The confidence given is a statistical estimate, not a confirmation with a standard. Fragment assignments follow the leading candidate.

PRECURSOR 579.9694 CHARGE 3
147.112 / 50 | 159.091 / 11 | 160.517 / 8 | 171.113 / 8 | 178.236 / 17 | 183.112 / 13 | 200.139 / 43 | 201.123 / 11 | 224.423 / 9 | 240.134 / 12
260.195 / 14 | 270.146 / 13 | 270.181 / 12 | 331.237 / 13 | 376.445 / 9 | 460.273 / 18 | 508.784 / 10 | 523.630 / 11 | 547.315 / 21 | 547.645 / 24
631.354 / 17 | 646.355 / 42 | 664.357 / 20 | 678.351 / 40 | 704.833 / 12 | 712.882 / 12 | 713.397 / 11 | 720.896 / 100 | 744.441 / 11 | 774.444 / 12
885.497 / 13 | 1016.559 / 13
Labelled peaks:
147.112 y1
260.195 y2
331.237 y3
460.273 y4
646.355 y5
774.444 y6
1016.559 y8
508.784 y8^2
200.139 b2
885.497 y7-17
664.357 y11-98^2
704.833 y11-17^2
720.896 y12-98^2
183.112 b2-17
547.315 p-98^3
159.091 imm. W
547.645 p-98^3 M+1
Top hit: AKLS[+79.9663]ELNQKWEALK (prob. 99%)
Mods: phosphorylation on S4
Chemical formula: C75H125N20O25P
Mass error: +0.1 ppm
Matched intensity: 68%
Backbone bonds with an ion: 8 of 13
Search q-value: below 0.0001
Source protein: Spectrin alpha chain, non-erythrocytic 1 (Sptan1, P16546)
Precursor neutral mass: 1736.886 Da
Residues whose order the peaks leave open: A1-K2, L3-L6, N7-Q8

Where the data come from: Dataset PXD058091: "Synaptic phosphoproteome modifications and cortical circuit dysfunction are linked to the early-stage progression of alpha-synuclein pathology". Organism of origin: Mus musculus. Cortex homogenized in ammonium bicarbonate with inhibitors, acetone precipitated, reduced/alkylated (iodoethanol), barocycler trypsin digestion, C18 desalting, PolyMAC phosphopeptide enrichment; nanoLC C18 160-min gradient, Orbitrap Fusion Lumos DDA HCD. Conditions of this sample: strain: C57; material: sensorimotor cortex homogenate; treatment: alpha-synuclein preformed fibrils; time: 3 months post-injection; extract: phosphopeptide enrichment (PolyMAC). The proteins had been digested by trypsin. Data were collected with HCD fragmentation on Orbitrap Fusion Lumos.